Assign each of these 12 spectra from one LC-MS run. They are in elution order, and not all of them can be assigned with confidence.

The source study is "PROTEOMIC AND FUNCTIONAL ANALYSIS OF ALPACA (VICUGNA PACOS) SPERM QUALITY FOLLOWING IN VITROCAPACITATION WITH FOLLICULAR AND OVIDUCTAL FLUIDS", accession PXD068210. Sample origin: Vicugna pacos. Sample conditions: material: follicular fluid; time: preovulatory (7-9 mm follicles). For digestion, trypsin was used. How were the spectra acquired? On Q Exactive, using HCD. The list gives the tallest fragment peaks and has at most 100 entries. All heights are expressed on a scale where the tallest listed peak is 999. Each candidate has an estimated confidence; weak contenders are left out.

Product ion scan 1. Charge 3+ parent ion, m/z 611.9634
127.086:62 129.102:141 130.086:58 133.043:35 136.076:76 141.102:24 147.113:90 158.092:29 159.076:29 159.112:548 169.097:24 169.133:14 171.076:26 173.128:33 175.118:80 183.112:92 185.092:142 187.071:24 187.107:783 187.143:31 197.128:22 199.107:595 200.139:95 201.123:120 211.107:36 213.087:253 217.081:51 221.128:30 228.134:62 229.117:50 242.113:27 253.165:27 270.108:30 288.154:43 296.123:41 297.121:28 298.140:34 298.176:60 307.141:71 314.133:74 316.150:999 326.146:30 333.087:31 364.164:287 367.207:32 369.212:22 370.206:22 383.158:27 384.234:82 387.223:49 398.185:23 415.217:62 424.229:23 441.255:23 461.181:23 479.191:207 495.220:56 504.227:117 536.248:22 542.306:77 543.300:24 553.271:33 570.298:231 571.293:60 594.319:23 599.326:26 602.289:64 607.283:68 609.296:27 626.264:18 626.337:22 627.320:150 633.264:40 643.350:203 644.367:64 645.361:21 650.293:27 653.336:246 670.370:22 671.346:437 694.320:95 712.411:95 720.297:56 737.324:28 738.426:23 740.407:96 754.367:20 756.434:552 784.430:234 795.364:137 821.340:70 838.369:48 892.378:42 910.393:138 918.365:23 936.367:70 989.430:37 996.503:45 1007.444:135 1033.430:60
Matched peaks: nothing assigned
Best match: no reliable match

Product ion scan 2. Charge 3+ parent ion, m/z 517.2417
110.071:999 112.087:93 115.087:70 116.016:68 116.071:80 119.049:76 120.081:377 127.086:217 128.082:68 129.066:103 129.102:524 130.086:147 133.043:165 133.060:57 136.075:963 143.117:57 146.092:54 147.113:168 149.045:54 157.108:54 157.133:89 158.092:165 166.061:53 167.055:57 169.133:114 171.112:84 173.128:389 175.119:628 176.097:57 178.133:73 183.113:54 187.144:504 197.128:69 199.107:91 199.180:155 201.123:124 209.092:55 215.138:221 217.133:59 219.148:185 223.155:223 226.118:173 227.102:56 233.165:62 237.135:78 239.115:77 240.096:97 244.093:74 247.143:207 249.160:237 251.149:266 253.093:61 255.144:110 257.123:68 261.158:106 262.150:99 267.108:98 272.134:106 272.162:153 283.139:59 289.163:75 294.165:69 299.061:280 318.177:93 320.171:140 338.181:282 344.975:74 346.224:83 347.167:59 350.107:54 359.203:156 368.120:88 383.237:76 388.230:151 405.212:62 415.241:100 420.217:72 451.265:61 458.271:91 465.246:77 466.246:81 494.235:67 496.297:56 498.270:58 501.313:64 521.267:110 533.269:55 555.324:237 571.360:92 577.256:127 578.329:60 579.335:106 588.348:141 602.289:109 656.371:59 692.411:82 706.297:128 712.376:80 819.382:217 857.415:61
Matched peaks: [(110.071, "Imm-H"), (136.075, "Imm-Y"), (129.102, "y1-H2O+"), (120.081, "Imm-F"), (249.160, "a2+"), (147.113, "y1+"), (133.043, "Imm-C(cam)"), (130.086, "y1-NH3+"), (368.120, "DDH internal"), (383.237, "y3+"), (405.212, "b3+"), (857.415, "y7+"), (498.270, "y4+"), (533.269, "b4+")]
Best match: YLQQC(+57.02)PFDDHVK
Posterior probability: 0.70

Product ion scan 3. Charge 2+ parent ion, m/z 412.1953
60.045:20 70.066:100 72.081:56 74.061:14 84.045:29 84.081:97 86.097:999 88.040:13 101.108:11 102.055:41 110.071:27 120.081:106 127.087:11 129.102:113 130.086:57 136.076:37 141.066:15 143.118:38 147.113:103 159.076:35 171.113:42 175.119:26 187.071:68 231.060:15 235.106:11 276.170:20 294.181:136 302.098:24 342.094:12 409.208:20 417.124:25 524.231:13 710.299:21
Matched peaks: [(86.097, "Imm-L/I"), (294.181, "y2+"), (129.102, "y1-H2O+"), (120.081, "Imm-F"), (147.113, "y1+"), (84.081, "Imm-K-NH3"), (187.071, "GE internal"), (130.086, "y1-NH3+"), (171.113, "b2+"), (102.055, "Imm-E"), (143.118, "a2+"), (159.076, "GE-CO internal"), (84.045, "Imm-E-H2O"), (417.124, "GEDD internal"), (302.098, "GED internal"), (710.299, "y6+"), (276.170, "y2-H2O+"), (409.208, "y3+"), (231.060, "DD internal"), (88.040, "Imm-D"), (524.231, "y4+"), (101.108, "Imm-K")]
Best match: LGEDDFK
Posterior probability: 0.99
Mass error: +0.1 ppm | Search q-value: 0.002

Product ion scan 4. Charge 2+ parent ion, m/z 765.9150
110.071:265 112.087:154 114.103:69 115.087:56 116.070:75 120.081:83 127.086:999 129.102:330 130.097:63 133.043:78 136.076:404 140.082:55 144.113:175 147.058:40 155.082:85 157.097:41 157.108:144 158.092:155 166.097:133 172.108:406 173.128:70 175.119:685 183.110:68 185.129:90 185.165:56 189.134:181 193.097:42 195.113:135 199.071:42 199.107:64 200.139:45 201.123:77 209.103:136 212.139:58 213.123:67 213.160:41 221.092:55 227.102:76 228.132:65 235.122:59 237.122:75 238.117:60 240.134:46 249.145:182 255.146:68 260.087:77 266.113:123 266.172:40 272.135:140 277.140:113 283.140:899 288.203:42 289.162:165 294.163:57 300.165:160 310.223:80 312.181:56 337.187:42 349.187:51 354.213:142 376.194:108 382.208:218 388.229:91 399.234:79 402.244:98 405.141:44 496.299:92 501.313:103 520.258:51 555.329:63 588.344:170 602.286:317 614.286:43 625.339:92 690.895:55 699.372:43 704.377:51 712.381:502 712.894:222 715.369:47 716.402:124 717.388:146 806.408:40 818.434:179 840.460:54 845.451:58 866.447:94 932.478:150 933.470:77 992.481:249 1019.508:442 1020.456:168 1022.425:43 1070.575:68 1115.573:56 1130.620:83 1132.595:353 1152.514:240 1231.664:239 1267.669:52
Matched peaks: [(283.140, "b2-NH3+"), (175.119, "y1+"), (1019.508, "y9+"), (172.108, "b1+"), (1132.595, "y10+"), (1231.664, "y11+"), (382.208, "b3-NH3+"), (144.113, "a1+"), (289.162, "y2+"), (300.165, "b2+"), (158.092, "y1-NH3+"), (112.087, "Imm-R-NH3"), (932.478, "y8+"), (157.108, "y1-H2O+"), (272.135, "y2-NH3+"), (716.402, "y6+"), (501.313, "y4+"), (402.244, "y3+"), (399.234, "b3+"), (845.451, "y7+"), (1115.573, "y10-NH3+"), (699.372, "y6-NH3+")]
Best match: (+43.01)-KQVLSSENTVLNR
Posterior probability: 0.60
Runners-up: K(+43.01)QVLSSENTVLNR (prob. 0.30)
These differ only in where the modification sits.

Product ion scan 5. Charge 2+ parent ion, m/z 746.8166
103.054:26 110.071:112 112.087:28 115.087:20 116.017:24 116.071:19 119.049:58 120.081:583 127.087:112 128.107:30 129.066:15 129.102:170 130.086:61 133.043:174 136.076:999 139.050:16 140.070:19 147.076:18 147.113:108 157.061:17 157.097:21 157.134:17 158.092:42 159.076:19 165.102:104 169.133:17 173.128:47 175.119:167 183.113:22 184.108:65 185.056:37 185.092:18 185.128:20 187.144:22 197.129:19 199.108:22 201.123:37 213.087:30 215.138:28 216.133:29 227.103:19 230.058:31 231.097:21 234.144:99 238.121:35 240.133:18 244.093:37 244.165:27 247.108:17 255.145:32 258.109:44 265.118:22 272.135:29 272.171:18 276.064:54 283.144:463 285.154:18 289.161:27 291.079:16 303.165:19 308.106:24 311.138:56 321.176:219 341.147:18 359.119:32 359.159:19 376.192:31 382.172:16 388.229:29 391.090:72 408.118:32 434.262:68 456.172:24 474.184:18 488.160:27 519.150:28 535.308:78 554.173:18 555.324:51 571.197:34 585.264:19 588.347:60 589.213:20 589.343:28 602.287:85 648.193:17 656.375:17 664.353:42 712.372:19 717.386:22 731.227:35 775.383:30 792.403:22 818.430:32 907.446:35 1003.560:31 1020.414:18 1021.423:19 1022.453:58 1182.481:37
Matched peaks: [(136.076, "Imm-Y"), (120.081, "Imm-F"), (283.144, "a2+"), (321.176, "y3+"), (133.043, "Imm-C(cam)"), (129.102, "y1-H2O+"), (147.113, "y1+"), (234.144, "y2+"), (535.308, "y5+"), (391.090, "C(+57.02)DN(+0.98) internal"), (434.262, "y4+"), (130.086, "y1-NH3+"), (1022.453, "y9+"), (311.138, "b2+"), (276.064, "C(+57.02)D internal"), (173.128, "IS-CO internal"), (258.109, "QE internal"), (664.353, "y6+"), (201.123, "IS internal"), (1182.481, "y10+"), (244.093, "N(+0.98)Q internal"), (907.446, "y8+"), (359.119, "DN(+0.98)Q internal"), (775.383, "y7-NH3+"), (213.087, "ET-H2O internal"), (216.133, "y2-H2O+"), (519.150, "C(+57.02)DN(+0.98)Q internal"), (215.138, "TI internal"), (488.160, "DN(+0.98)QE internal"), (308.106, "FC(+57.02) internal"), (792.403, "y7+"), (187.144, "TI-CO internal"), (183.113, "IS-H2O internal"), (231.097, "ET internal"), (303.165, "y3-H2O+"), (197.129, "TI-H2O internal"), (474.184, "N(+0.98)QET internal")]
Best match: YFC(+57.02)DN(+0.98)QETISSK
Posterior probability: 0.85
Runners-up: YFC(+57.02)DNQ(+0.98)ETISSK (prob. 0.15)
These differ only in where the modification sits.
Mass error: -0.1 ppm | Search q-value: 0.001

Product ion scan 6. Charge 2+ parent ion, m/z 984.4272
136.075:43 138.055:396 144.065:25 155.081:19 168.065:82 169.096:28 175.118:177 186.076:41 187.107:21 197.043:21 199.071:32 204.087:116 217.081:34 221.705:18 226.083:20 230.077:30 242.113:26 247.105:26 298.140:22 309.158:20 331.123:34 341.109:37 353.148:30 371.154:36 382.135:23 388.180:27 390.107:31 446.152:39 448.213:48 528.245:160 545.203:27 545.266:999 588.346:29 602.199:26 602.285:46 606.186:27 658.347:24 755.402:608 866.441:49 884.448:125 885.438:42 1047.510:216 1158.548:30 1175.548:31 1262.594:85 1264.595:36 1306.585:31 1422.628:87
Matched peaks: [(545.266, "y5+"), (755.402, "y7+"), (1047.510, "y9+"), (175.118, "y1+"), (528.245, "y5-NH3+"), (884.448, "y8+"), (1422.628, "y12+"), (1262.594, "y11+"), (866.441, "y8-H2O+"), (448.213, "y4+"), (136.075, "Imm-Y"), (446.152, "SEND internal"), (371.154, "PGSE internal"), (217.081, "SE internal"), (331.123, "SEN internal"), (199.071, "SE-H2O internal"), (390.107, "NDC(+57.02) internal"), (1158.548, "y10-NH3+"), (230.077, "ND internal"), (169.096, "b2-H2O+"), (242.113, "PGS internal"), (658.347, "y6+"), (298.140, "b3-H2O+"), (187.107, "b2+"), (155.081, "PG internal")]
Best match: VSENDC(+57.02)SQYEPIPGSER selected as M+1
Posterior probability: 0.99
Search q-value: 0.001

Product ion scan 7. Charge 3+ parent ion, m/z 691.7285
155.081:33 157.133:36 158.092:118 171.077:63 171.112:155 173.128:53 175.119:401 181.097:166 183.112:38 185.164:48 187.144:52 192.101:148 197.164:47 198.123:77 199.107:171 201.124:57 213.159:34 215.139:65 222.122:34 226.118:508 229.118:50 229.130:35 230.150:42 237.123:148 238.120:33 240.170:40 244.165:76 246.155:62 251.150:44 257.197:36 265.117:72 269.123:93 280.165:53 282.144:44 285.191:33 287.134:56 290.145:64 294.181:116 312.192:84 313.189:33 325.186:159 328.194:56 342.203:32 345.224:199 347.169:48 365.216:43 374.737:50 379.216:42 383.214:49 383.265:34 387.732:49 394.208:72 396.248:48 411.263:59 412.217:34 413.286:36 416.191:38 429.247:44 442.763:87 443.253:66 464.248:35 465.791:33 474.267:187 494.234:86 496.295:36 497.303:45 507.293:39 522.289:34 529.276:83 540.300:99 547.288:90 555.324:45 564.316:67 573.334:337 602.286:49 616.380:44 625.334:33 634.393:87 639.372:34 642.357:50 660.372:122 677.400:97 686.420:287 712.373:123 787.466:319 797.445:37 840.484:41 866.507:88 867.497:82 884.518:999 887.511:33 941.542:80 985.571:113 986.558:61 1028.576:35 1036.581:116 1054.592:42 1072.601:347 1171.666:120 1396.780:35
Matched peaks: [(884.518, "y8+"), (226.118, "PQ internal"), (175.119, "y1+"), (1072.601, "y10+"), (573.334, "y5+"), (787.466, "y7+"), (686.420, "y6+"), (345.224, "y3+"), (474.267, "y4+"), (199.107, "TP internal"), (181.097, "TP-H2O internal"), (325.186, "PQV internal"), (171.112, "VA internal"), (237.123, "a2+"), (660.372, "b5-NH3+"), (1171.666, "y11+"), (158.092, "y1-NH3+"), (294.181, "PTL-H2O internal"), (985.571, "y9+"), (540.300, "PTLVE internal"), (677.400, "b5+"), (547.288, "b4-NH3+"), (866.507, "y8-H2O+"), (442.763, "y8++"), (312.192, "PTL internal"), (867.497, "y8-NH3+"), (198.123, "PQ-CO internal"), (265.117, "b2+"), (564.316, "b4+"), (443.253, "TLVE internal"), (215.139, "TL internal"), (246.155, "y2+"), (411.263, "PTLV internal"), (201.124, "VE-CO internal"), (328.194, "y3-NH3+"), (187.144, "TL-CO internal"), (229.118, "VE internal"), (387.732, "b6++"), (185.164, "LV-CO internal"), (555.324, "y5-H2O+"), (365.216, "a3+"), (1054.592, "y10-H2O+"), (379.216, "b6-NH3++"), (230.150, "TK internal"), (257.197, "K(+43.01)L-CO internal"), (413.286, "KK(+43.01)L internal"), (1396.780, "y13+"), (229.130, "y2-NH3+"), (412.217, "PQVS internal"), (213.159, "LV internal"), (639.372, "PTLVEV internal"), (285.191, "K(+43.01)L internal"), (342.203, "LVE internal")]
Best match: YTKK(+43.01)LPQVSTPTLVEVAR
Posterior probability: 0.65
Runners-up: YTK(+43.01)KLPQVSTPTLVEVAR (prob. 0.20)
These differ only in where the modification sits.

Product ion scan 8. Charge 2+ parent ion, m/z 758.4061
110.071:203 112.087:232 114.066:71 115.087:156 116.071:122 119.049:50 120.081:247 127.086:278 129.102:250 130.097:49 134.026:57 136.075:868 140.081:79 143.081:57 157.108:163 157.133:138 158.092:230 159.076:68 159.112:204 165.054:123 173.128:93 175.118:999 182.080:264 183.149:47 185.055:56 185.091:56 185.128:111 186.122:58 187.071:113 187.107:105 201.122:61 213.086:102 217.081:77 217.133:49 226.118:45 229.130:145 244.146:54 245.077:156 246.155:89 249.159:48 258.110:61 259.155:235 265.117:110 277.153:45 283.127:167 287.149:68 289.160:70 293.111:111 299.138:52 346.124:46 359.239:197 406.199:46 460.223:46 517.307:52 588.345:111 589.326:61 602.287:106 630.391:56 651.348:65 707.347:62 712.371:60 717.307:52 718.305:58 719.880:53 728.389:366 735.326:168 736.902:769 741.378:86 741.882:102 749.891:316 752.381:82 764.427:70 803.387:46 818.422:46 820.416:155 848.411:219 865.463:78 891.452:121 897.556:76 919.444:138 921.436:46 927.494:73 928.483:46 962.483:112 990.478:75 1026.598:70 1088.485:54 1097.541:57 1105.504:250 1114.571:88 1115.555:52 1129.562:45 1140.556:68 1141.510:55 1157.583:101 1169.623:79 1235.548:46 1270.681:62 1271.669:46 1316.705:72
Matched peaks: [(175.118, "y1+"), (136.075, "Imm-Y"), (749.891, "parent-NH3++"), (120.081, "Imm-F"), (112.087, "Imm-R-NH3"), (158.092, "y1-NH3+"), (359.239, "y3+"), (157.108, "y1-H2O+"), (229.130, "y2-NH3+"), (1157.583, "b9+"), (246.155, "y2+"), (752.381, "b6+"), (865.463, "b7+"), (927.494, "y7+"), (764.427, "y6+"), (1140.556, "b9-NH3+"), (287.149, "b2-NH3+"), (651.348, "y5+"), (589.326, "b5+"), (406.199, "LYE internal")]
Best match: RFGGK(+43.01)YLYEIAR
Posterior probability: 0.85
Mass error: -1.2 ppm

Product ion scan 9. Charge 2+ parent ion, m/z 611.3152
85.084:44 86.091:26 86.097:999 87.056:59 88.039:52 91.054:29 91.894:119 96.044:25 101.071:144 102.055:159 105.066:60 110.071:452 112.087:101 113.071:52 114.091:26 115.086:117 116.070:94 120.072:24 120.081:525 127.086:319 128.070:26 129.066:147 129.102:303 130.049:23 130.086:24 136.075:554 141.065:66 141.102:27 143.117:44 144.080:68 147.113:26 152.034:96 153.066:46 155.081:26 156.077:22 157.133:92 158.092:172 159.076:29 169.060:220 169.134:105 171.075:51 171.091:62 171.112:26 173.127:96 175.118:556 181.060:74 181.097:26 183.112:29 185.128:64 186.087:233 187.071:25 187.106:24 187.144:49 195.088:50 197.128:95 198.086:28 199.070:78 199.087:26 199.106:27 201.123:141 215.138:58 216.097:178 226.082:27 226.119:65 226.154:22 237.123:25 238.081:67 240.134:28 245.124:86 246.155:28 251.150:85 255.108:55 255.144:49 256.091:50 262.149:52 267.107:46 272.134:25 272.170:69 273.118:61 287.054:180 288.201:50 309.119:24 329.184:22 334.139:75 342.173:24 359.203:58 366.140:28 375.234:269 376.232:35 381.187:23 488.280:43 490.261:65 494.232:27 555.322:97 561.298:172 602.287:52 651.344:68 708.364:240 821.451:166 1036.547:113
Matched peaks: [(86.097, "Imm-L/I"), (175.118, "y1+"), (120.081, "Imm-F"), (375.234, "y3+"), (708.364, "y6+"), (186.087, "b2+"), (169.060, "b2-NH3+"), (158.092, "a2+"), (561.298, "y5+"), (821.451, "y7+"), (101.071, "Imm-Q"), (1036.547, "y9+"), (112.087, "Imm-R-NH3"), (245.124, "a3+"), (334.139, "FAD internal"), (490.261, "y4+"), (273.118, "b3+"), (255.108, "b3-H2O+"), (88.039, "Imm-D"), (262.149, "y2+"), (256.091, "b3-NH3+"), (329.184, "SQL internal")]
Best match: GQSQLFADLSR
Posterior probability: 0.99
Mass error: +0.7 ppm | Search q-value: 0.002

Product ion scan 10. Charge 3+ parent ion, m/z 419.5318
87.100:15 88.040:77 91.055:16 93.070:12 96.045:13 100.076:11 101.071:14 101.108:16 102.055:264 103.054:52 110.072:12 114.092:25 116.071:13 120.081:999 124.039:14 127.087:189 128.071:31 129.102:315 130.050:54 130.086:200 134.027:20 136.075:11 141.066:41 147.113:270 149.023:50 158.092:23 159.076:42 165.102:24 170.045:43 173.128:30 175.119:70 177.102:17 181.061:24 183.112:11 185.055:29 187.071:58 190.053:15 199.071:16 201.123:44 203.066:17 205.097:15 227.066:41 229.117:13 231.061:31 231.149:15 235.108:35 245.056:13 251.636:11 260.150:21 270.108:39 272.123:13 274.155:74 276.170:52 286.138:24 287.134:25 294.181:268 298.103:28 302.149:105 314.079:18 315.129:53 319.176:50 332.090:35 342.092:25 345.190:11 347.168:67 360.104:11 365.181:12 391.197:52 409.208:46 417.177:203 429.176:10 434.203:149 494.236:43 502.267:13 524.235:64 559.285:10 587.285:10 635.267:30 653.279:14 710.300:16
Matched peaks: [(120.081, "Imm-F"), (129.102, "y1-H2O+"), (147.113, "y1+"), (294.181, "y2+"), (102.055, "Imm-E"), (417.177, "b3-NH3+"), (130.086, "y1-NH3+"), (434.203, "b3+"), (302.149, "b2-NH3+"), (88.040, "Imm-D"), (524.235, "y4+"), (187.071, "GE internal"), (391.197, "y3-H2O+"), (276.170, "y2-H2O+"), (319.176, "b2+"), (409.208, "y3+"), (201.123, "DL-CO internal"), (159.076, "GE-CO internal"), (231.061, "DD internal"), (635.267, "y5-H2O+"), (342.092, "EDD-H2O internal"), (287.134, "K(+43.01)D internal"), (286.138, "DLG internal"), (203.066, "DD-CO internal"), (101.108, "Imm-K"), (710.300, "y6+"), (653.279, "y5+"), (229.117, "DL internal"), (360.104, "EDD internal"), (587.285, "b5-NH3+")]
Best match: FK(+43.01)DLGEDDFK
Posterior probability: 0.70
Runners-up: (+43.01)-FKDLGEDDFK (prob. 0.20)
These differ only in where the modification sits.

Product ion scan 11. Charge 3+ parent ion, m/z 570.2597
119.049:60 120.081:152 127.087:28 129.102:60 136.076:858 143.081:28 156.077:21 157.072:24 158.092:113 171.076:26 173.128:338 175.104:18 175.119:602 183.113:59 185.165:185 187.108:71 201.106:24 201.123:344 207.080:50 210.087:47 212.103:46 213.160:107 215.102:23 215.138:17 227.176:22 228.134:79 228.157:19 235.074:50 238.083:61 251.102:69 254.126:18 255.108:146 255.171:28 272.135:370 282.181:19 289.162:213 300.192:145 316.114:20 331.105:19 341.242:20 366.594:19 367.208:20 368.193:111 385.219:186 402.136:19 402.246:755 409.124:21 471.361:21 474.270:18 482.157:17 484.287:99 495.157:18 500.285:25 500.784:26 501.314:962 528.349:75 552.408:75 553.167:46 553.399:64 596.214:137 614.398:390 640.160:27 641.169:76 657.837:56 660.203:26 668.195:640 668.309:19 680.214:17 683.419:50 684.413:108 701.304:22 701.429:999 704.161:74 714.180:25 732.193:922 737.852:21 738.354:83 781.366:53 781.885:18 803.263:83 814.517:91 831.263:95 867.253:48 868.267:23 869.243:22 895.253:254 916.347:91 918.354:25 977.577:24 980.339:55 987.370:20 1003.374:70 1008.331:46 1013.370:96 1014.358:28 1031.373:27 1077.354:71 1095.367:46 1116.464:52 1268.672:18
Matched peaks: [(701.429, "y6+"), (501.314, "y4+"), (732.193, "b6+"), (136.076, "Imm-Y"), (402.246, "y3+"), (668.195, "b6-CH4SO+"), (175.119, "y1+"), (614.398, "y5+"), (272.135, "y2-NH3+"), (201.123, "LS internal"), (173.128, "LS-CO internal"), (895.253, "b7+"), (289.162, "y2+"), (385.219, "y3-NH3+"), (185.165, "LV-CO internal"), (300.192, "SLV internal"), (158.092, "y1-NH3+"), (213.160, "LV internal"), (484.287, "y4-NH3+"), (831.263, "b7-CH4SO+"), (814.517, "y7+"), (228.134, "LN internal"), (1077.354, "b9-H2O+"), (183.113, "LS-H2O internal"), (657.837, "y11++"), (980.339, "a8+"), (781.366, "y13++"), (683.419, "y6-H2O+"), (235.074, "b2+"), (207.080, "a2+"), (1008.331, "b8+"), (1095.367, "b9+"), (1031.373, "b9-CH4SO+"), (171.076, "b2-CH4SO+"), (714.180, "b6-H2O+"), (977.577, "y8+"), (737.852, "y12++"), (282.181, "SLV-H2O internal"), (331.105, "b3-CH4SO+")]
Best match: M(+15.99)SC(+57.02)AEDYLSLVLNR plus a sodium ion in place of a proton (+21.982 Da), site not determined
Posterior probability: 0.90

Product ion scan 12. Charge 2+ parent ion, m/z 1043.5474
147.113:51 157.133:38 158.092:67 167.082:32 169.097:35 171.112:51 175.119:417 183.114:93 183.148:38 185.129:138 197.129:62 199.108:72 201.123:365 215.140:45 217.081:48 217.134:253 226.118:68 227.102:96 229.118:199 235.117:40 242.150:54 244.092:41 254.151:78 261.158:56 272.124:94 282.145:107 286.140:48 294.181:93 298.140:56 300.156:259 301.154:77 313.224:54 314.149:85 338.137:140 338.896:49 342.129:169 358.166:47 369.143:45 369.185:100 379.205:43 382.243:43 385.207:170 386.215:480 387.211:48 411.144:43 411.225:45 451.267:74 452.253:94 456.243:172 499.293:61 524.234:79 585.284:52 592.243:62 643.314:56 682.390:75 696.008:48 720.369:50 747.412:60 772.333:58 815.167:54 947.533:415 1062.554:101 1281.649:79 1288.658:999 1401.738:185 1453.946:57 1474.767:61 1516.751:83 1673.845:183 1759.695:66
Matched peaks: [(1288.658, "y11+"), (386.215, "y3+"), (175.119, "y1+"), (947.533, "y8+"), (201.123, "a2+"), (300.156, "b3+"), (229.118, "b2+"), (1401.738, "y12+"), (385.207, "LGVD internal"), (342.129, "PED internal"), (185.129, "AL internal"), (282.145, "b3-H2O+"), (1062.554, "y9+"), (369.185, "y3-NH3+"), (227.102, "PE internal"), (452.253, "b5-H2O+"), (272.124, "GVD internal"), (1516.751, "y13+"), (199.108, "PE-CO internal"), (158.092, "y1-NH3+"), (197.129, "TL-H2O internal"), (499.293, "y4+"), (747.412, "y6+"), (261.158, "IF internal"), (242.150, "ALG internal"), (171.112, "VA internal"), (215.140, "TL internal"), (157.133, "AL-CO internal")]
Best match: EVALGVDIPEDSIFTLPNR selected as M+1
Posterior probability: 0.99
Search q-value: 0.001